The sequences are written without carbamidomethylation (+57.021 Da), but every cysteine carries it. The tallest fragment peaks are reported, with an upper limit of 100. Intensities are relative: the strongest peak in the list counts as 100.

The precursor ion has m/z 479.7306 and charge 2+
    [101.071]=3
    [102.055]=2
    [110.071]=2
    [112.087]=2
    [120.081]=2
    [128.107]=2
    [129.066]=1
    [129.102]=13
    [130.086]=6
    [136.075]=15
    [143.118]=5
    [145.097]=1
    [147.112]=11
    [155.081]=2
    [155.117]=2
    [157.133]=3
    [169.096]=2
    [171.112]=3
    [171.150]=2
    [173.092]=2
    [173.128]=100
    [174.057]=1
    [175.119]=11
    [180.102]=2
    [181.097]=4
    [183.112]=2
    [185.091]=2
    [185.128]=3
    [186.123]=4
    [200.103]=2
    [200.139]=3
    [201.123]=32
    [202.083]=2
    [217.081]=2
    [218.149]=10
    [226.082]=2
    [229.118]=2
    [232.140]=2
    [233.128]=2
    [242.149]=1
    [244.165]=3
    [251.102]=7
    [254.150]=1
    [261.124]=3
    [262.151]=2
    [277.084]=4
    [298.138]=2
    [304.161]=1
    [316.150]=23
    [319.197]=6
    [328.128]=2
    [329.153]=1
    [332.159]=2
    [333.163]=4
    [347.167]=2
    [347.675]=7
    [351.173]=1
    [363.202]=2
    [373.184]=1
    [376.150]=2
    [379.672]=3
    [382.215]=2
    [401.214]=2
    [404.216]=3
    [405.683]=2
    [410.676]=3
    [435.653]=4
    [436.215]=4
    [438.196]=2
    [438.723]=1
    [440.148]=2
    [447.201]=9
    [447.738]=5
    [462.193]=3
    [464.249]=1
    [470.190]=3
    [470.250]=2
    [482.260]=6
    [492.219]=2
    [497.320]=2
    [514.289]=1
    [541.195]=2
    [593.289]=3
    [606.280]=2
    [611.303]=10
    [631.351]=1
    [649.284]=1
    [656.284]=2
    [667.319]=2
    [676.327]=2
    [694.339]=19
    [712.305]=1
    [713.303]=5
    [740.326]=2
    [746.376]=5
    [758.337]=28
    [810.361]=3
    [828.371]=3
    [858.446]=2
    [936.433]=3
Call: SLM(+15.99)EYTAK
P(correct): 99%
Calculated mass: 957.4477 Da
Precursor mass error: -1.1 ppm
Bond coverage: 7 of 7
Neutral mass: 957.447 Da
Fragment ions:
mz,ion
102.055,imm E
129.102,y1-H2O
130.086,y1-NH3
136.075,imm Y
145.097,internal TA-CO
147.112,y1
155.081,internal TA-H2O
173.092,internal TA
173.128,a2
183.112,b2-H2O
200.139,y2-H2O
201.123,b2
218.149,y2
261.124,internal LM(+15.99)
277.084,internal M(+15.99)E
319.197,y3
347.675,y6-CH4SO^2
379.672,y6^2
404.216,y7-CH4SO^2
436.215,y7^2
440.148,internal M(+15.99)EY
464.249,y4-H2O
482.260,y4
541.195,internal M(+15.99)EYT
593.289,y5-H2O
611.303,y5
694.339,y6-CH4SO
740.326,y6-H2O
758.337,y6

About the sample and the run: The sample was prepared from Marchantia polymorpha. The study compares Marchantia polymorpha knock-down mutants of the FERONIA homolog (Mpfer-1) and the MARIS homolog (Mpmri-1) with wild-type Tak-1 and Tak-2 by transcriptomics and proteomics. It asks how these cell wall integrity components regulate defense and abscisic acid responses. The sample: run type: fraction series; material: thallus with rhizoids; pooled conditions: Tak-1, Tak-2, Mpfer-1, Mpmri-1; extract: strong cation exchange fractionation; fraction: SCX fraction 5. Proteins were proteolysed with trypsin. Fragmentation was carried out by HCD, with Q Exactive Plus as the instrument.